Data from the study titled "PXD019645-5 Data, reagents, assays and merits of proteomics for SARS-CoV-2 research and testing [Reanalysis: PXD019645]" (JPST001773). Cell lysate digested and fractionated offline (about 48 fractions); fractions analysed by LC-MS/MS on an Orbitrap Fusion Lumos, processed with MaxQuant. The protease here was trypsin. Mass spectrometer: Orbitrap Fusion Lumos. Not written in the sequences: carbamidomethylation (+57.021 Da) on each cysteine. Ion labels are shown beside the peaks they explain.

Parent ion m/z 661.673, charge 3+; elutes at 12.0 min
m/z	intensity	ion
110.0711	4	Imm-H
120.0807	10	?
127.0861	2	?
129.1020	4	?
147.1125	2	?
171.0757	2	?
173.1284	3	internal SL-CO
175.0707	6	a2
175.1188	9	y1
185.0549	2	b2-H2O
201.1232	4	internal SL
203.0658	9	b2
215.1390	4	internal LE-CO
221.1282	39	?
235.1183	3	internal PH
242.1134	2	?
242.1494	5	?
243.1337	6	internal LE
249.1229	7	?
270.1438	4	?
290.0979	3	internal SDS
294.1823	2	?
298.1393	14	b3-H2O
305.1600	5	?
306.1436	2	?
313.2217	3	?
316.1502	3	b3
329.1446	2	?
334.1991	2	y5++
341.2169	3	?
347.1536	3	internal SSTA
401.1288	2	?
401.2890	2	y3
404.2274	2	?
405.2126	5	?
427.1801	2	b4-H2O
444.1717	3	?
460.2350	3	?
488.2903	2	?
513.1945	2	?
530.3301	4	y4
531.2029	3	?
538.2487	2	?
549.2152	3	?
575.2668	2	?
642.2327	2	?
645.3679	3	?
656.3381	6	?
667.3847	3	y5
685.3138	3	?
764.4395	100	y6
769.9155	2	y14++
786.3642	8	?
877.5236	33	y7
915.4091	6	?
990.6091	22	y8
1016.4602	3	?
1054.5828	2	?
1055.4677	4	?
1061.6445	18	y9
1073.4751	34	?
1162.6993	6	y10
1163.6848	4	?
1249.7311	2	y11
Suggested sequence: DSLESDSSTAIIPHELIR, 0.99
Intensity explained: 58%; Bond coverage: 13 of 17; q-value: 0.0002; Observed mass: 1981.997 Da; Residues the ladder does not order: D1-S2, S5-S7